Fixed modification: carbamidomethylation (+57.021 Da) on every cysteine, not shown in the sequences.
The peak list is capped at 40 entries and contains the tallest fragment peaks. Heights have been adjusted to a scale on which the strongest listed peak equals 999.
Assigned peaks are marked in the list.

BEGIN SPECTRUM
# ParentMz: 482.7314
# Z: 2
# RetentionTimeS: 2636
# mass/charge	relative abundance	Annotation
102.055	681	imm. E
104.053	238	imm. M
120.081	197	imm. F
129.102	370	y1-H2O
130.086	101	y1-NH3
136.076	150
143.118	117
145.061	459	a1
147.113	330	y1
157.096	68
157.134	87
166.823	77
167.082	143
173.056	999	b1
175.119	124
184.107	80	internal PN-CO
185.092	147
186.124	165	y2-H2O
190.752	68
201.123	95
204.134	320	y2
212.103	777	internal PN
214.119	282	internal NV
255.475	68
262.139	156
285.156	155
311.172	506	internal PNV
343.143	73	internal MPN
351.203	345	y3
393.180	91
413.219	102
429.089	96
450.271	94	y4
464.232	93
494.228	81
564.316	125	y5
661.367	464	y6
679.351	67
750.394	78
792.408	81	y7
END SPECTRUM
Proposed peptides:
- (+43.01)-EMPNVFGK (99%)
Formula: C42H65N11O13S
Theoretical neutral mass: 963.4484 Da
Error: -0.2 ppm
Cleavages seen: 7 of 7
Neutral mass: 963.448 Da

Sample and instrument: Organism(s): Homo sapiens. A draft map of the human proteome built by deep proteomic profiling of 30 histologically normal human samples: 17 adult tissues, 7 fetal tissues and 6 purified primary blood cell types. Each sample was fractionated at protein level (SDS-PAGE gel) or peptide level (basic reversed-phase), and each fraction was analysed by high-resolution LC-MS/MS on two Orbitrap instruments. Digested with trypsin. Dissociation method: HCD.